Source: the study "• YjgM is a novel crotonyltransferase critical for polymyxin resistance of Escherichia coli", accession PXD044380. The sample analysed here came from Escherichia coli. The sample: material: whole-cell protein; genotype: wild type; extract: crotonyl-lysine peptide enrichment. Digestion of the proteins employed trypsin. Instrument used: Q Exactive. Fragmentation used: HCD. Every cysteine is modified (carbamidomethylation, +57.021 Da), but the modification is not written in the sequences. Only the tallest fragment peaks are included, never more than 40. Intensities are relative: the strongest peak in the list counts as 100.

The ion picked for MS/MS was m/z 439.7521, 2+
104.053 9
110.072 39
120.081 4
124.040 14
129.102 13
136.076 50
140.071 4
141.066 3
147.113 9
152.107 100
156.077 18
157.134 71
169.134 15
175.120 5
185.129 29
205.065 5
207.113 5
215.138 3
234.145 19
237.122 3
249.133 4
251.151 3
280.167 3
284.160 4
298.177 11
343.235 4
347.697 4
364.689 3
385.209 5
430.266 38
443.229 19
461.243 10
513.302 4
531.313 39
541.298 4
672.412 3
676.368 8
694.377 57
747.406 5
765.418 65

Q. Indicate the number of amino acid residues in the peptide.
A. Residue count: 7.

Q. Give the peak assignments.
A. y(1) +K = 147.11, y(2) +S = 234.15, y(3) +K(cr) = 430.27, y(4) +T = 531.31, y(5) +Y = 694.38, y(5)++ = 347.70, y(6) +A = 765.42, b(2) +IA = 185.13, y(1)-H2O = 129.10, y(4)-H2O = 513.30, y(5)-H2O = 676.37, y(6)-H2O = 747.41, a(2) = 157.13, internal TK(cr)-H2O = 280.17, internal K(cr)S = 284.16, internal TK(cr) = 298.18, internal TK(cr)S = 385.21, internal YTK(cr)-H2O = 443.23, internal YTK(cr) = 461.24, imm. Y = 136.08

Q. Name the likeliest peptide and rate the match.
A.
* IAYTK(cr)SK (0.90)

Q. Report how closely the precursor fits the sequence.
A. The theoretical m/z is 439.7527, which gives an error of -1.4 ppm.

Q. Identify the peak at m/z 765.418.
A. The peak at m/z 765.418 is assigned to y(6), which represents the last 6 residues (AYTKSK), charge 1+.